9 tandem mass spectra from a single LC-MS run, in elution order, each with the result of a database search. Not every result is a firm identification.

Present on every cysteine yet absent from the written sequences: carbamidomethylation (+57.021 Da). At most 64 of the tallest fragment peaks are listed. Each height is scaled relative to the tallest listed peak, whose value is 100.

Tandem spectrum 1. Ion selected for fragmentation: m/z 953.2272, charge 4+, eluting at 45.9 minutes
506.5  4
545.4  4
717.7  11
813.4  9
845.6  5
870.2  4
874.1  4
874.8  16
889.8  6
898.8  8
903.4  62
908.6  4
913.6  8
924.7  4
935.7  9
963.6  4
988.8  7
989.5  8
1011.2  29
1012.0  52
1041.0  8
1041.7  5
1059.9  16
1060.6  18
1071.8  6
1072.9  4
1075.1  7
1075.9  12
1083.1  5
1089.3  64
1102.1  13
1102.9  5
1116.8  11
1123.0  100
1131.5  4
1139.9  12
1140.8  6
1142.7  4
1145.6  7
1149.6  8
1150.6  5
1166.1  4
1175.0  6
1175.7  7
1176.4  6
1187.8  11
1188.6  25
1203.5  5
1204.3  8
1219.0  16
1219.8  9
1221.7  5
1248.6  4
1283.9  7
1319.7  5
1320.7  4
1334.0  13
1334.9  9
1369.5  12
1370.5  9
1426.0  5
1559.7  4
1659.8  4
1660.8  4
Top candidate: AEDKTSGGVLLATESAEKPTFGTVVAVGEGREDEETK picked at isotope +2 [99%]
Modified residues: none | Chemical formula: C161H263N43O63 | Calculated mass: 3806.8698 Da | Matched intensity: 25% | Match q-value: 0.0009 | Precursor neutral mass: 3808.880 Da (M+2 peak)
Ion assignments:
506.5  4 "?"
545.4  4 "b5+"
717.7  11 "?"
813.4  9 "?"
845.6  5 "?"
870.2  4 "?"
874.1  4 "?"
874.8  16 "?"
889.8  6 "?"
898.8  8 "?"
903.4  62 "?"
908.6  4 "?"
913.6  8 "?"
924.7  4 "?"
935.7  9 "?"
963.6  4 "y8+"
988.8  7 "?"
989.5  8 "?"
1011.2  29 "y19++"
1012.0  52 "?"
1041.0  8 "y30+++"
1041.7  5 "?"
1059.9  16 "y31+++"
1060.6  18 "?"
1071.8  6 "?"
1072.9  4 "?"
1075.1  7 "y20++"
1075.9  12 "?"
1083.1  5 "?"
1089.3  64 "?"
1102.1  13 "?"
1102.9  5 "?"
1116.8  11 "?"
1123.0  100 "?"
1131.5  4 "y10-H2O+"
1139.9  12 "y21++"
1140.8  6 "?"
1142.7  4 "b12+"
1145.6  7 "?"
1149.6  8 "y10+"
1150.6  5 "y10+ isotope"
1166.1  4 "y22-H2O++"
1175.0  6 "y22++"
1175.7  7 "?"
1176.4  6 "?"
1187.8  11 "b35+++"
1188.6  25 "?"
1203.5  5 "?"
1204.3  8 "?"
1219.0  16 "y23++"
1219.8  9 "?"
1221.7  5 "?"
1248.6  4 "y11+"
1283.9  7 "?"
1319.7  5 "y12+"
1320.7  4 "y12+ isotope"
1334.0  13 "y25++"
1334.9  9 "?"
1369.5  12 "y26++"
1370.5  9 "?"
1426.0  5 "y27++"
1559.7  4 "?"
1659.8  4 "b17+"
1660.8  4 "b17+ isotope"

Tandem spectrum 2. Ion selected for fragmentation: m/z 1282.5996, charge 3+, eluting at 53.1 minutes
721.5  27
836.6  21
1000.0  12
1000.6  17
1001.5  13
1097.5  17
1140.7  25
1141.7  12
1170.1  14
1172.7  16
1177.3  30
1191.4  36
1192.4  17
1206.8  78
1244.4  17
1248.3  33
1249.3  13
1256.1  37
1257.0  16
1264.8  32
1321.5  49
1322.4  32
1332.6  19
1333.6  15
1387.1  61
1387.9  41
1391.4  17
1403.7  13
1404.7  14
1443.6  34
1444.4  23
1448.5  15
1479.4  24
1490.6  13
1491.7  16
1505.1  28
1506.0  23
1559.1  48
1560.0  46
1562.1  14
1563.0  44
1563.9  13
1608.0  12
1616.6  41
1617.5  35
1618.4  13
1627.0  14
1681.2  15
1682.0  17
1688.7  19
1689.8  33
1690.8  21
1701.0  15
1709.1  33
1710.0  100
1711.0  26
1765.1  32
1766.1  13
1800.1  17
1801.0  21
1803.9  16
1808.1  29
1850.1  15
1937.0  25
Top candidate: LNAQGEDCALMMETSGHGALREN[+0.9840]FFLDDGAYLAVK picked at isotope +1 [90%]
Modified residues: deamidation on N23 | Chemical formula: C165H254N44O56S3 | Calculated mass: 3843.7542 Da | Matched intensity: 46% | Precursor neutral mass: 3844.777 Da (M+1 peak)
Ion assignments:
721.5  27 "y7+"
836.6  21 "y8+"
1000.0  12 "?"
1000.6  17 "y18++"
1001.5  13 "?"
1097.5  17 "y20++"
1140.7  25 "?"
1141.7  12 "?"
1170.1  14 "?"
1172.7  16 "?"
1177.3  30 "?"
1191.4  36 "y22++"
1192.4  17 "?"
1206.8  78 "y33+++"
1244.4  17 "?"
1248.3  33 "?"
1249.3  13 "?"
1256.1  37 "y23++"
1257.0  16 "?"
1264.8  32 "?"
1321.5  49 "y24++"
1322.4  32 "?"
1332.6  19 "?"
1333.6  15 "?"
1387.1  61 "y25++"
1387.9  41 "?"
1391.4  17 "b25++"
1403.7  13 "?"
1404.7  14 "?"
1443.6  34 "y26++"
1444.4  23 "?"
1448.5  15 "?"
1479.4  24 "y27++"
1490.6  13 "?"
1491.7  16 "?"
1505.1  28 "b27++"
1506.0  23 "?"
1559.1  48 "y28++"
1560.0  46 "?"
1562.1  14 "?"
1563.0  44 "b28++"
1563.9  13 "?"
1608.0  12 "?"
1616.6  41 "y29++"
1617.5  35 "?"
1618.4  13 "?"
1627.0  14 "b30++"
1681.2  15 "y30++"
1682.0  17 "?"
1688.7  19 "?"
1689.8  33 "?"
1690.8  21 "?"
1701.0  15 "?"
1709.1  33 "?"
1710.0  100 "y31++"
1711.0  26 "?"
1765.1  32 "b32++"
1766.1  13 "?"
1800.1  17 "?"
1801.0  21 "?"
1803.9  16 "?"
1808.1  29 "?"
1850.1  15 "b34++"
1937.0  25 "?"

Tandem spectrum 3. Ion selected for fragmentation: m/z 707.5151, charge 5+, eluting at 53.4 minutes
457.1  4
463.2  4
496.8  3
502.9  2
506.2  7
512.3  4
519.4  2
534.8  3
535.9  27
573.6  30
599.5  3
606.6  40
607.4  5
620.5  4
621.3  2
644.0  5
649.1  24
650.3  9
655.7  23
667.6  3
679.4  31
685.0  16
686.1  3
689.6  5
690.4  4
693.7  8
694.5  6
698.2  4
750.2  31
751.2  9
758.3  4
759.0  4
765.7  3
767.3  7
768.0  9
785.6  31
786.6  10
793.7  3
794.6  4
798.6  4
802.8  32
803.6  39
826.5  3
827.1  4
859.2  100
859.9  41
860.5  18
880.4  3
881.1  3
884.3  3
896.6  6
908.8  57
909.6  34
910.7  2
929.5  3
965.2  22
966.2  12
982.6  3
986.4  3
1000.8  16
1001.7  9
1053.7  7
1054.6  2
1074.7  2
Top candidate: HGHAGGHGDEDGGDSFAIVFAAM[+15.9949]GVNMETAHFFK picked at isotope +1 [50%]; or HGHAGGHGDEDGGDSFAIVFAAMGVNM[+15.9949]ETAHFFK picked at isotope +1 [45%]
The peaks do not settle the modification site.
Precursor neutral mass: 3532.539 Da (M+1 peak)
Ion assignments for the leading candidate:
457.1  4 "?"
463.2  4 "?"
496.8  3 "?"
502.9  2 "?"
506.2  7 "?"
512.3  4 "?"
519.4  2 "?"
534.8  3 "?"
535.9  27 "b11++ or b17+++"
573.6  30 "b18+++"
599.5  3 "?"
606.6  40 "b19+++"
607.4  5 "?"
620.5  4 "?"
621.3  2 "?"
644.0  5 "?"
649.1  24 "y5+"
650.3  9 "?"
655.7  23 "b20+++"
667.6  3 "?"
679.4  31 "b21+++"
685.0  16 "?"
686.1  3 "?"
689.6  5 "?"
690.4  4 "?"
693.7  8 "b15++"
694.5  6 "?"
698.2  4 "?"
750.2  31 "y6+ or y13++"
751.2  9 "?"
758.3  4 "?"
759.0  4 "?"
765.7  3 "?"
767.3  7 "?"
768.0  9 "?"
785.6  31 "y14++"
786.6  10 "?"
793.7  3 "?"
794.6  4 "?"
798.6  4 "?"
802.8  32 "b17++ or y22+++"
803.6  39 "?"
826.5  3 "b9+"
827.1  4 "?"
859.2  100 "b18++ or y15++"
859.9  41 "?"
860.5  18 "y24+++"
880.4  3 "?"
881.1  3 "?"
884.3  3 "?"
896.6  6 "?"
908.8  57 "b19++ or y16++"
909.6  34 "?"
910.7  2 "?"
929.5  3 "?"
965.2  22 "y17++"
966.2  12 "?"
982.6  3 "?"
986.4  3 "?"
1000.8  16 "y18++"
1001.7  9 "?"
1053.7  7 "?"
1054.6  2 "?"
1074.7  2 "?"

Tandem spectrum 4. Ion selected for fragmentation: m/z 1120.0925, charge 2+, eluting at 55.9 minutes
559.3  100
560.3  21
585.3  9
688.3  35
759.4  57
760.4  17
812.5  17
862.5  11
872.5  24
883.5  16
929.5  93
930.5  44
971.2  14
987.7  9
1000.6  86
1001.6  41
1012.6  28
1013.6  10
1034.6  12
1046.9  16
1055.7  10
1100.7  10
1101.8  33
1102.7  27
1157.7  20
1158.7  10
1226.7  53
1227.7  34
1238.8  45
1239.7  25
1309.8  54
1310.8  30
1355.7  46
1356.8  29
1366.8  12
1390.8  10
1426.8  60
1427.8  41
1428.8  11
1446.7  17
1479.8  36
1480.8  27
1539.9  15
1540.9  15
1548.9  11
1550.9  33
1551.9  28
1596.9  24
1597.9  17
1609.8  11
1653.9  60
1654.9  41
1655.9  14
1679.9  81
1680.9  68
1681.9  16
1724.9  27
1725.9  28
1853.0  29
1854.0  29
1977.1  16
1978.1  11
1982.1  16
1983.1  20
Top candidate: KQEGAAGGLAELLAGLAEPAESR picked at isotope +1 [99%]
Modified residues: none | Chemical formula: C95H160N28O34 | Calculated mass: 2237.1652 Da | Matched intensity: 87% | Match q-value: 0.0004 | Precursor neutral mass: 2238.170 Da (M+1 peak)
Ion assignments:
559.3  100 "y5+"
560.3  21 "y5+ isotope"
585.3  9 "b6+"
688.3  35 "y6+"
759.4  57 "y7+"
760.4  17 "y7+ isotope"
812.5  17 "b9+"
862.5  11 "?"
872.5  24 "y8+"
883.5  16 "b10+"
929.5  93 "y9+"
930.5  44 "y9+ isotope"
971.2  14 "?"
987.7  9 "?"
1000.6  86 "y10+"
1001.6  41 "y10+ isotope"
1012.6  28 "b11+"
1013.6  10 "b11+ isotope"
1034.6  12 "?"
1046.9  16 "?"
1055.7  10 "y22++"
1100.7  10 "?"
1101.8  33 "?"
1102.7  27 "?"
1157.7  20 "?"
1158.7  10 "?"
1226.7  53 "y12+"
1227.7  34 "y12+ isotope"
1238.8  45 "b13+"
1239.7  25 "b13+ isotope"
1309.8  54 "b14+"
1310.8  30 "b14+ isotope"
1355.7  46 "y13+"
1356.8  29 "y13+ isotope"
1366.8  12 "b15+"
1390.8  10 "?"
1426.8  60 "y14+"
1427.8  41 "y14+ isotope"
1428.8  11 "?"
1446.7  17 "?"
1479.8  36 "b16+"
1480.8  27 "b16+ isotope"
1539.9  15 "y15+"
1540.9  15 "y15+ isotope"
1548.9  11 "?"
1550.9  33 "b17+"
1551.9  28 "b17+ isotope"
1596.9  24 "y16+"
1597.9  17 "y16+ isotope"
1609.8  11 "?"
1653.9  60 "y17+"
1654.9  41 "y17+ isotope"
1655.9  14 "?"
1679.9  81 "b18+"
1680.9  68 "b18+ isotope"
1681.9  16 "?"
1724.9  27 "y18+"
1725.9  28 "y18+ isotope"
1853.0  29 "y20+"
1854.0  29 "y20+ isotope"
1977.1  16 "b21+"
1978.1  11 "b21+ isotope"
1982.1  16 "y21+"
1983.1  20 "y21+ isotope"

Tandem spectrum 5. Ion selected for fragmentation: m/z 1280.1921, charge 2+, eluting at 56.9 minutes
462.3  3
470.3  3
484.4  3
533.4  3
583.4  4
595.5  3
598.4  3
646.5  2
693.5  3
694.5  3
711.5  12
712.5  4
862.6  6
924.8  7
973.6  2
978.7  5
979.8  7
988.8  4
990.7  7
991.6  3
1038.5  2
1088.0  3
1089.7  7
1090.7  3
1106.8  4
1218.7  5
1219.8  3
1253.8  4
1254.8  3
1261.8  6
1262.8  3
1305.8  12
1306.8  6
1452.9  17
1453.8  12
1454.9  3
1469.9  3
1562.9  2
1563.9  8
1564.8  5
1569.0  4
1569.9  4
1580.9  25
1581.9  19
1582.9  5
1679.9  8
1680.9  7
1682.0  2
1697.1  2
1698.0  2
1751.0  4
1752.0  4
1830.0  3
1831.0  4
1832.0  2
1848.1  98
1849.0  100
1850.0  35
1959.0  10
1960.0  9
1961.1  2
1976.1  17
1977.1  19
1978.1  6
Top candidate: ITGIVVQPAVQFSEVQSELATVDK picked at isotope +1 [70%]; or ITGIVVQPAVQFSEVQ[+0.9840]SELATVDK [25%]
Deamidation and a 13C precursor both add about 1 Da.
Precursor neutral mass: 2558.370 Da (M+1 peak)
Ion assignments for the leading candidate:
462.3  3 "y4+"
470.3  3 "?"
484.4  3 "b5+"
533.4  3 "y5+"
583.4  4 "b6+"
595.5  3 "?"
598.4  3 "?"
646.5  2 "y6+"
693.5  3 "b7-H2O+"
694.5  3 "?"
711.5  12 "b7+"
712.5  4 "b7+ isotope"
862.6  6 "?"
924.8  7 "y17++"
973.6  2 "y9-NH3+"
978.7  5 "b10+"
979.8  7 "?"
988.8  4 "y18++"
990.7  7 "y9+"
991.6  3 "y9+ isotope"
1038.5  2 "?"
1088.0  3 "?"
1089.7  7 "?"
1090.7  3 "?"
1106.8  4 "b11+"
1218.7  5 "y11+"
1219.8  3 "y11+ isotope"
1253.8  4 "b12+"
1254.8  3 "b12+ isotope"
1261.8  6 "?"
1262.8  3 "?"
1305.8  12 "y12+"
1306.8  6 "y12+ isotope"
1452.9  17 "y13+"
1453.8  12 "y13+ isotope"
1454.9  3 "?"
1469.9  3 "b14+"
1562.9  2 "y14-H2O+"
1563.9  8 "y14-NH3+"
1564.8  5 "y14-NH3+ isotope"
1569.0  4 "b15+"
1569.9  4 "b15+ isotope"
1580.9  25 "y14+"
1581.9  19 "y14+ isotope"
1582.9  5 "?"
1679.9  8 "y15+"
1680.9  7 "y15+ isotope"
1682.0  2 "?"
1697.1  2 "b16+"
1698.0  2 "b16+ isotope"
1751.0  4 "y16+"
1752.0  4 "y16+ isotope"
1830.0  3 "y17-H2O+"
1831.0  4 "?"
1832.0  2 "?"
1848.1  98 "y17+"
1849.0  100 "y17+ isotope"
1850.0  35 "?"
1959.0  10 "y18-NH3+"
1960.0  9 "y18-NH3+ isotope"
1961.1  2 "?"
1976.1  17 "y18+"
1977.1  19 "y18+ isotope"
1978.1  6 "?"

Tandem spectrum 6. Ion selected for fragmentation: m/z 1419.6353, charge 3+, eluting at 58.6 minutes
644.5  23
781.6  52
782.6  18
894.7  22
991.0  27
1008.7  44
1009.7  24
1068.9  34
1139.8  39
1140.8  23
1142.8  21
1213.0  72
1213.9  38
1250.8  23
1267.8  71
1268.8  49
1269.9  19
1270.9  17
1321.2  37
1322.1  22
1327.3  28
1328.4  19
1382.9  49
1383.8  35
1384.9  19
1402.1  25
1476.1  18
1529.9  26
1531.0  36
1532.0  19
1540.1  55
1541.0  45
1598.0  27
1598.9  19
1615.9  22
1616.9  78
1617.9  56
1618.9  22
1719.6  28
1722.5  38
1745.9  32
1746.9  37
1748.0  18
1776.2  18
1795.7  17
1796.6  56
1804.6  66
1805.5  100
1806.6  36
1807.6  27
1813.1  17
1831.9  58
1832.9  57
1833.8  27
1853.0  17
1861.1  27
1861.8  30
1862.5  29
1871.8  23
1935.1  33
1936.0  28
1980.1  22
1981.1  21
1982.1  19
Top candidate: MQQFLGNNEDKFYTDWEESFESFDQMN[+0.9840]LHENLLR picked at isotope +1 [55%]; or MQQFLGNNEDKFYTDWEESFESFDQ[+0.9840]MNLHENLLR picked at isotope +1 [25%]; or anything else [20%]
Precursor neutral mass: 4255.884 Da (M+1 peak)
Ion assignments for the leading candidate:
644.5  23 "y5+"
781.6  52 "y6+"
782.6  18 "y6+ isotope"
894.7  22 "y7+"
991.0  27 "?"
1008.7  44 "?"
1009.7  24 "?"
1068.9  34 "?"
1139.8  39 "?"
1140.8  23 "?"
1142.8  21 "?"
1213.0  72 "y19++"
1213.9  38 "?"
1250.8  23 "y10-H2O+"
1267.8  71 "?"
1268.8  49 "y10+"
1269.9  19 "y10+ isotope"
1270.9  17 "?"
1321.2  37 "y21++"
1322.1  22 "?"
1327.3  28 "?"
1328.4  19 "?"
1382.9  49 "?"
1383.8  35 "y11+"
1384.9  19 "y11+ isotope"
1402.1  25 "?"
1476.1  18 "y23++"
1529.9  26 "?"
1531.0  36 "y12+"
1532.0  19 "y12+ isotope"
1540.1  55 "y24++"
1541.0  45 "?"
1598.0  27 "y25++"
1598.9  19 "?"
1615.9  22 "b13+"
1616.9  78 "?"
1617.9  56 "y13+"
1618.9  22 "y13+ isotope"
1719.6  28 "y27++"
1722.5  38 "?"
1745.9  32 "?"
1746.9  37 "y14+"
1748.0  18 "y14+ isotope"
1776.2  18 "?"
1795.7  17 "?"
1796.6  56 "?"
1804.6  66 "?"
1805.5  100 "?"
1806.6  36 "?"
1807.6  27 "?"
1813.1  17 "?"
1831.9  58 "b15+"
1832.9  57 "b15+ isotope"
1833.8  27 "?"
1853.0  17 "?"
1861.1  27 "?"
1861.8  30 "y30++"
1862.5  29 "b30-H2O++"
1871.8  23 "?"
1935.1  33 "y31++"
1936.0  28 "?"
1980.1  22 "?"
1981.1  21 "?"
1982.1  19 "?"

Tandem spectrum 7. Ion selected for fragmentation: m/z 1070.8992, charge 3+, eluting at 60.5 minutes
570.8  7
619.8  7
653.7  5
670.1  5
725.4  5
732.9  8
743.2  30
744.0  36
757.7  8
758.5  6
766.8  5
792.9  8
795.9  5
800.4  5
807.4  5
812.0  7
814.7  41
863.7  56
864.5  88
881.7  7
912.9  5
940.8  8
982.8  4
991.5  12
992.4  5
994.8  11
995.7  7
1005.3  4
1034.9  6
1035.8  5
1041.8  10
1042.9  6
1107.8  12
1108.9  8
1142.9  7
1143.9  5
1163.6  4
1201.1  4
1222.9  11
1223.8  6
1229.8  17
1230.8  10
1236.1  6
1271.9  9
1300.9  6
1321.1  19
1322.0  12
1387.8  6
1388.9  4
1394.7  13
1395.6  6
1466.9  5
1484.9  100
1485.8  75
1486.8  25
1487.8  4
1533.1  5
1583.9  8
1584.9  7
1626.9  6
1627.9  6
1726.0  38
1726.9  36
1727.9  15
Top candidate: ICHEILDLLDKYLVPSASTTEAAVFYLK picked at isotope +1 [99%]
Modified residues: only the fixed ones | Chemical formula: C148H233N33O44S | Calculated mass: 3208.6730 Da | Matched intensity: 59% | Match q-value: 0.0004 | Precursor neutral mass: 3209.676 Da (M+1 peak)
Ion assignments:
570.8  7 "?"
619.8  7 "?"
653.7  5 "?"
670.1  5 "?"
725.4  5 "?"
732.9  8 "?"
743.2  30 "y14++"
744.0  36 "?"
757.7  8 "?"
758.5  6 "?"
766.8  5 "b6+"
792.9  8 "y15++"
795.9  5 "?"
800.4  5 "?"
807.4  5 "?"
812.0  7 "?"
814.7  41 "?"
863.7  56 "b14++"
864.5  88 "?"
881.7  7 "b7+"
912.9  5 "?"
940.8  8 "y8+"
982.8  4 "?"
991.5  12 "b17++"
992.4  5 "?"
994.8  11 "b8+ or y18++"
995.7  7 "?"
1005.3  4 "?"
1034.9  6 "b18++"
1035.8  5 "?"
1041.8  10 "y9+"
1042.9  6 "y9+ isotope"
1107.8  12 "b9+"
1108.9  8 "?"
1142.9  7 "y10+"
1143.9  5 "y10+ isotope"
1163.6  4 "?"
1201.1  4 "?"
1222.9  11 "b10+ or y22++"
1223.8  6 "?"
1229.8  17 "y11+"
1230.8  10 "y11+ isotope"
1236.1  6 "?"
1271.9  9 "?"
1300.9  6 "y12+"
1321.1  19 "b24++"
1322.0  12 "?"
1387.8  6 "y13+"
1388.9  4 "y13+ isotope"
1394.7  13 "b25++"
1395.6  6 "?"
1466.9  5 "?"
1484.9  100 "y14+"
1485.8  75 "y14+ isotope"
1486.8  25 "?"
1487.8  4 "?"
1533.1  5 "?"
1583.9  8 "y15+"
1584.9  7 "y15+ isotope"
1626.9  6 "b13+"
1627.9  6 "b13+ isotope"
1726.0  38 "b14+"
1726.9  36 "b14+ isotope"
1727.9  15 "?"

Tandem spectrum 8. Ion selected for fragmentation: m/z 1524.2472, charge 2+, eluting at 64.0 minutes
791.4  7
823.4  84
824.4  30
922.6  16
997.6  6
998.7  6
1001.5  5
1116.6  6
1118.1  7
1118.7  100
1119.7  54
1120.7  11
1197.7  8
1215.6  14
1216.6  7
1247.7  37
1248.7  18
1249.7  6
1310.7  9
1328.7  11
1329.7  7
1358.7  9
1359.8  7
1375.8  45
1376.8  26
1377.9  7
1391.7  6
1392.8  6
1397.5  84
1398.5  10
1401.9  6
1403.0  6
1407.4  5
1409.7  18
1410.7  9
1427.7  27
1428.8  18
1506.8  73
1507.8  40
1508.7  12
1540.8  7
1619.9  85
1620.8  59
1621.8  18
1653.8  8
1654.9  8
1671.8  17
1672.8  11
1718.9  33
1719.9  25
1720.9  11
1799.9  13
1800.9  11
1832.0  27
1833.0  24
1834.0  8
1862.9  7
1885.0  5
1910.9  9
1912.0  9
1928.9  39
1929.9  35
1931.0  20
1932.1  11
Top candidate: TLCEDGDPLDVLVLMQEPVVPMCFLR picked at isotope +1 [90%]
Modified residues: only the fixed ones | Chemical formula: C133H216N32O41S4 | Calculated mass: 3045.4684 Da | Matched intensity: 81% | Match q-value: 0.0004 | Precursor neutral mass: 3046.480 Da (M+1 peak)
Ion assignments:
791.4  7 "b7+"
823.4  84 "y6+"
824.4  30 "y6+ isotope"
922.6  16 "y7+"
997.6  6 "?"
998.7  6 "?"
1001.5  5 "b9+"
1116.6  6 "b10+"
1118.1  7 "?"
1118.7  100 "y9+"
1119.7  54 "y9+ isotope"
1120.7  11 "?"
1197.7  8 "b11-H2O+"
1215.6  14 "b11+"
1216.6  7 "b11+ isotope"
1247.7  37 "y10+"
1248.7  18 "y10+ isotope"
1249.7  6 "?"
1310.7  9 "b12-H2O+"
1328.7  11 "b12+"
1329.7  7 "b12+ isotope"
1358.7  9 "y11-NH3+"
1359.8  7 "y11-NH3+ isotope"
1375.8  45 "y11+"
1376.8  26 "y11+ isotope"
1377.9  7 "?"
1391.7  6 "?"
1392.8  6 "?"
1397.5  84 "?"
1398.5  10 "?"
1401.9  6 "?"
1403.0  6 "?"
1407.4  5 "?"
1409.7  18 "b13-H2O+"
1410.7  9 "b13-H2O+ isotope"
1427.7  27 "b13+"
1428.8  18 "b13+ isotope"
1506.8  73 "y12+"
1507.8  40 "y12+ isotope"
1508.7  12 "?"
1540.8  7 "b14+"
1619.9  85 "y13+"
1620.8  59 "y13+ isotope"
1621.8  18 "?"
1653.8  8 "b15-H2O+"
1654.9  8 "b15-H2O+ isotope"
1671.8  17 "b15+"
1672.8  11 "b15+ isotope"
1718.9  33 "y14+"
1719.9  25 "y14+ isotope"
1720.9  11 "?"
1799.9  13 "b16+"
1800.9  11 "b16+ isotope"
1832.0  27 "y15+"
1833.0  24 "y15+ isotope"
1834.0  8 "?"
1862.9  7 "?"
1885.0  5 "?"
1910.9  9 "b17-H2O+"
1912.0  9 "?"
1928.9  39 "b17+"
1929.9  35 "b17+ isotope"
1931.0  20 "?"
1932.1  11 "?"

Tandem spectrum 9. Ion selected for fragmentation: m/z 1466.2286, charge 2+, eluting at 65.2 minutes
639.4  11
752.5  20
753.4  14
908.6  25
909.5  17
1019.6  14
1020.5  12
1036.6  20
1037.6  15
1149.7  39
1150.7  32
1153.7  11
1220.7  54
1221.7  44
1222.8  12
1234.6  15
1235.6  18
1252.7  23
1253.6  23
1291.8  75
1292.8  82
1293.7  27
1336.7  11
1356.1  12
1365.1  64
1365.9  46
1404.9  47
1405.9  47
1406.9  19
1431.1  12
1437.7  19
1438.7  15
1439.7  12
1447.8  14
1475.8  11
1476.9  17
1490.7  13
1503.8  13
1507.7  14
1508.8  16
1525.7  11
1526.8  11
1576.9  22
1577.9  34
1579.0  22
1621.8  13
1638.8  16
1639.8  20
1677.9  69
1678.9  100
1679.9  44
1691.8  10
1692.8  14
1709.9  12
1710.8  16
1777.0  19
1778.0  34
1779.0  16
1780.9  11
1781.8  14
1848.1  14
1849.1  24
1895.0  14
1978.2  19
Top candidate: SNPQFTYDEAVTTAIAALQGVLSEEFK picked at isotope +2 [90%]
Modified residues: none | Chemical formula: C131H201N31O45 | Calculated mass: 2928.4393 Da | Matched intensity: 60% | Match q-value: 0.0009 | Precursor neutral mass: 2930.443 Da (M+2 peak)
Ion assignments:
639.4  11 "y5+"
752.5  20 "y6+"
753.4  14 "?"
908.6  25 "y8+"
909.5  17 "y8+ isotope"
1019.6  14 "y9-NH3+"
1020.5  12 "?"
1036.6  20 "y9+"
1037.6  15 "y9+ isotope"
1149.7  39 "y10+"
1150.7  32 "y10+ isotope"
1153.7  11 "b10+"
1220.7  54 "y11+"
1221.7  44 "y11+ isotope"
1222.8  12 "?"
1234.6  15 "b11-H2O+"
1235.6  18 "b11-NH3+"
1252.7  23 "b11+"
1253.6  23 "b11+ isotope"
1291.8  75 "y12+"
1292.8  82 "?"
1293.7  27 "?"
1336.7  11 "b12-NH3+"
1356.1  12 "?"
1365.1  64 "y25++"
1365.9  46 "?"
1404.9  47 "y13+"
1405.9  47 "y13+ isotope"
1406.9  19 "?"
1431.1  12 "?"
1437.7  19 "b13-NH3+"
1438.7  15 "b13-NH3+ isotope"
1439.7  12 "?"
1447.8  14 "?"
1475.8  11 "y14+"
1476.9  17 "?"
1490.7  13 "?"
1503.8  13 "?"
1507.7  14 "b14-H2O+"
1508.8  16 "b14-NH3+"
1525.7  11 "b14+"
1526.8  11 "b14+ isotope"
1576.9  22 "y15+"
1577.9  34 "?"
1579.0  22 "?"
1621.8  13 "b15-NH3+"
1638.8  16 "b15+"
1639.8  20 "?"
1677.9  69 "y16+"
1678.9  100 "?"
1679.9  44 "?"
1691.8  10 "b16-H2O+"
1692.8  14 "b16-NH3+"
1709.9  12 "b16+"
1710.8  16 "b16+ isotope"
1777.0  19 "y17+"
1778.0  34 "?"
1779.0  16 "?"
1780.9  11 "b17+"
1781.8  14 "b17+ isotope"
1848.1  14 "y18+"
1849.1  24 "?"
1895.0  14 "?"
1978.2  19 "?"

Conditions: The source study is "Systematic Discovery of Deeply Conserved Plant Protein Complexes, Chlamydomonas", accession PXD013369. The specimen is from Chlamydomonas reinhardtii. Co-fractionation mass spectrometry (CF-MS) of Chlamydomonas reinhardtii native protein extracts, used to find conserved plant protein complexes. Whole-organism extract of strain UTEX 90 was separated by size exclusion and by ion exchange chromatography. An attempted nuclear extract of the cell-wall-less strain UTEX 2337 was separated by size exclusion. Each fraction was analysed by LC-MS/MS. Recorded for this sample: run type: fraction series; material: whole cells; fraction: 50. Protease used: trypsin. Which fragmentation method? CID. Fragment masses are of low resolution, good to about 0.5 m/z.